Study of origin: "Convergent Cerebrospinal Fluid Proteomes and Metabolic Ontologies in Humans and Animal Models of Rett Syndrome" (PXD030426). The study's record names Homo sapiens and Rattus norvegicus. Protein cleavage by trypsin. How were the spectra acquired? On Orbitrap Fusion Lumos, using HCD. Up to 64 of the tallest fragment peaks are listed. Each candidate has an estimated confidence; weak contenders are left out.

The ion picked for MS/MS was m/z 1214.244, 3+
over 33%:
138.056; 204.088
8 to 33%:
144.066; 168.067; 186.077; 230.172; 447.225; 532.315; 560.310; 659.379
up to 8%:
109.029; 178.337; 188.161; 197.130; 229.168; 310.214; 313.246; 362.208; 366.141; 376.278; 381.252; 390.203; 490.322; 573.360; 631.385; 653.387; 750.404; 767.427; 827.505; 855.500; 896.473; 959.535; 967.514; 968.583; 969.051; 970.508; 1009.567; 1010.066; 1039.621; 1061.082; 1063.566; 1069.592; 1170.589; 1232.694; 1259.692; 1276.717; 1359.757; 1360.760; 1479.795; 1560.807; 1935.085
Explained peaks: 138.056 = HexNAc fragment oxonium, 144.066 = HexNAc fragment oxonium, 168.067 = HexNAc-2H2O oxonium, 186.077 = HexNAc-H2O oxonium, 197.130 = internal VP, 204.088 = HexNAc oxonium, 230.172 = tag ion, 310.214 = internal LVP, 362.208 = a1, 366.141 = HexHexNAc oxonium, 376.278 = y1, 381.252 = internal PVLA, 390.203 = b1, 447.225 = b2, 490.322 = y2, 532.315 = a3, 560.310 = b3, 631.385 = a4, 653.387 = y3, 659.379 = b4, 750.404 = y4-17, 767.427 = y4, 827.505 = a6, 855.500 = b6, 896.473 = y5, 967.514 = y6, 968.583 = b7, 1039.621 = b8, 1063.566 = y7-17, 1069.592 = Y1(2+), 1259.692 = y9-17, 1276.717 = y9, 1935.085 = Y0
Top candidate: [TMT6plex]-C[Carbamidomethyl]GLVPVLAENYN[Glycan:HexNAc6Hex3]K[TMT6plex] at M+1
Certainty: 90%
Modified residues: a TMT 6/10/11-plex tag on the N-terminus, carbamidomethylation on C1, an N-glycan of composition HexNAc6Hex3 on N12 and a TMT 6/10/11-plex tag on K13
Chemical formula: C147[13C]8H253N25[15N]2O69S
Matched intensity: 93%
Bonds covered: 11 of 12
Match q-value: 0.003
Protein: Serotransferrin (TF, P02787)
Taxon: Homo sapiens
Measured neutral mass: 3639.710 Da (M+1 peak)